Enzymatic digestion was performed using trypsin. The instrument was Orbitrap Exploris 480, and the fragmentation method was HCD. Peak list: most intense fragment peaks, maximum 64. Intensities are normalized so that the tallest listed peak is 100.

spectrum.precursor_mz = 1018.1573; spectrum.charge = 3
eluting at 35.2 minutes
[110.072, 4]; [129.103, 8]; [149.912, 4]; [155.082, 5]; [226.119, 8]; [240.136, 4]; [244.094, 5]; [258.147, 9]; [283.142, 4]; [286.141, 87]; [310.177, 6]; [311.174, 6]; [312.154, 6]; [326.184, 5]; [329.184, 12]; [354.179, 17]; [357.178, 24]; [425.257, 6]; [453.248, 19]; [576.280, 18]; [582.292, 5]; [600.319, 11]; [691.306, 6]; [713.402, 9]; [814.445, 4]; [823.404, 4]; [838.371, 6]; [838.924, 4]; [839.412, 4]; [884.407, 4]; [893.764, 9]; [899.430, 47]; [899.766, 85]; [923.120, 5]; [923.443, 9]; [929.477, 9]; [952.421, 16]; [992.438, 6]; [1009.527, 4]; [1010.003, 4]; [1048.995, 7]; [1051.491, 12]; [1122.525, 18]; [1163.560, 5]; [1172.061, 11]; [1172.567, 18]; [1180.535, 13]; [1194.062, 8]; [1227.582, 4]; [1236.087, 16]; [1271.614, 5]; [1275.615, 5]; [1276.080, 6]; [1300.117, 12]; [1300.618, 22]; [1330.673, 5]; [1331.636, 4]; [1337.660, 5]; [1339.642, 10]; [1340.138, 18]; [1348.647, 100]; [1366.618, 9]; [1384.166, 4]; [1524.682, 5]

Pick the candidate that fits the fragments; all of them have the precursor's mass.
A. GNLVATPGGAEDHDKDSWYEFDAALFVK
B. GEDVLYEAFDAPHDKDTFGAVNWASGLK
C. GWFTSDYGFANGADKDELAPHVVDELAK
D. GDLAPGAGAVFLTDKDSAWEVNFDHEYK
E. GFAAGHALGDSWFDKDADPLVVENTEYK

D, that is, GDLAPGAGAVFLTDKDSAWEVNFDHEYK. Totals of matched b and y ions: 0 for A, 1 for B, 1 for C, 22 for D and 2 for E.

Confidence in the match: 0.99
Annotation: 110.07 = immonium H; 129.10 = y(1)-H2O; 155.08 = internal PG; 226.12 = internal APG; 258.15 = a(3); 283.14 = internal PGAG; 286.14 = b(3); 310.18 = y(2); 329.18 = a(4); 354.18 = internal PGAGA; 357.18 = b(4); 453.25 = internal PGAGAV; 576.28 = y(4); 582.29 = b(7); 691.31 = y(5); 838.37 = y(6); 884.41 = y(14)^2; 952.42 = y(7); 992.44 = y(16)^2; 1049.00 = y(17)^2; 1051.49 = y(8); 1122.53 = y(18)^2; 1163.56 = y(19)-NH3^2; 1172.06 = y(19)^2; 1172.57 = b(23)-H2O^2; 1180.54 = y(9); 1227.58 = y(21)-NH3^2; 1236.09 = y(21)^2; 1271.61 = y(22)^2; 1300.12 = y(23)^2; 1300.62 = y(23)^2 13C; 1339.64 = y(24)-H2O^2; 1340.14 = y(24)-NH3^2; 1348.65 = y(24)^2; 1366.62 = y(10); 1384.17 = y(25)^2; 1524.68 = y(12)